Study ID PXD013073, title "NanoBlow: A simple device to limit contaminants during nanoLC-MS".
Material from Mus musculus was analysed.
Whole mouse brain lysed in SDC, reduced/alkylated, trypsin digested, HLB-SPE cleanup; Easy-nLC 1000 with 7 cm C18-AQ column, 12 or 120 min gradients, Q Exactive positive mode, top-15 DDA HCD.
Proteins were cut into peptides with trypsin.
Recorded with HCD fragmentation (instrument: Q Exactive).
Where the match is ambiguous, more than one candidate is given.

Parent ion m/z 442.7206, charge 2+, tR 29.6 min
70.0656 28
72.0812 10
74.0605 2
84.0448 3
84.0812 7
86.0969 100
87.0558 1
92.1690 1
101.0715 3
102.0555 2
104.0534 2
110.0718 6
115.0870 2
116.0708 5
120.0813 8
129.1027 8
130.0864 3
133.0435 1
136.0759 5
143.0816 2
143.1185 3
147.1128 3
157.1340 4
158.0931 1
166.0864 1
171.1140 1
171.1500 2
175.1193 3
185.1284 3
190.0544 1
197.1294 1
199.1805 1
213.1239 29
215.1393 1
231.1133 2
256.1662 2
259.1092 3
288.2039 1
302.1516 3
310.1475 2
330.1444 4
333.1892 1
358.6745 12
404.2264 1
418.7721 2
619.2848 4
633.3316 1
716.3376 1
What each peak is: 116.0708 [y1 +P]; 213.1239 [y2 +P]; 185.1284 [b2 +IA]; 256.1662 [b3 +A]; 157.1340 [a2]; 115.0870 [AA-CO internal]; 143.0816 [AA internal]; 70.0656 [immonium P]; 86.0969 [immonium L/I]; 133.0435 [immonium C(cam)]
Matches:
* IAAAGAGC[+57.0215]PP (prob. 0.90)
Modifications: carbamidomethylation on C8; Chemical formula: C37H61N11O12S; Theoretical neutral mass: 883.4222 Da; Error: +5.0 ppm; Share of listed intensity explained: 60%; Bond coverage: 4 of 9; From protein: Monoglyceride lipase (Mgll, O35678); Taxon: Mus musculus; Measured neutral mass: 883.427 Da; Residues whose order the peaks leave open: I1-A2, A4-C8